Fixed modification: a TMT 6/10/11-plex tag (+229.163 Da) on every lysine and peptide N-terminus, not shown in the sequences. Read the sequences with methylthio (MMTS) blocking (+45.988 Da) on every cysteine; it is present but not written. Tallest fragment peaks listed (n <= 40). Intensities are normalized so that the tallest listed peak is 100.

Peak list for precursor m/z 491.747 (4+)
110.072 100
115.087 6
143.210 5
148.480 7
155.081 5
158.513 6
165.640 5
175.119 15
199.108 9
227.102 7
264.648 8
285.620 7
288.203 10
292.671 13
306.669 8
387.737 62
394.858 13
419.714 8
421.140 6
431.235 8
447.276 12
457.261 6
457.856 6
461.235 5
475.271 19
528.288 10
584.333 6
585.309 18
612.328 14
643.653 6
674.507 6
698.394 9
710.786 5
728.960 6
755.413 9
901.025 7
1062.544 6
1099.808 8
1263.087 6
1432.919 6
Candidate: ASSHPEM[Oxidation]SHGLGPQQR [99%]
Monoisotopic mass: 1962.9533 Da | Share of listed intensity explained: 58% | Bond coverage: 9 of 15 | Organism: Oryctolagus cuniculus | Observed mass: 1962.959 Da | Stretches of unproven order: A1-S3, P5-E6, M7-H9
Peak assignments:
immonium H 110.072
GP internal 155.081
y1 175.119
PE-CO internal 199.108
PE internal 227.102
y4 2+ 264.648
b4 2+ 306.669
b6 2+ 419.714
y3 431.235
a3 447.276
b3-H2O 457.261
b3 475.271
y4 528.288
a4 584.333
y5 585.309
b4 612.328
y6 698.394
y7 755.413
y10-CH4SO 1062.544

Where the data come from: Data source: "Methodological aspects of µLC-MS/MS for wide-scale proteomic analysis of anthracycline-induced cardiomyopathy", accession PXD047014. Sample organism: Oryctolagus cuniculus. Sample details: strain: New Zealand White; material: left ventricular myocardium; tmt channels: daunorubicin-treated and saline control, 3 animals each. Digestion was done with trypsin. Spectra were acquired by HCD fragmentation; the instrument was Q Exactive.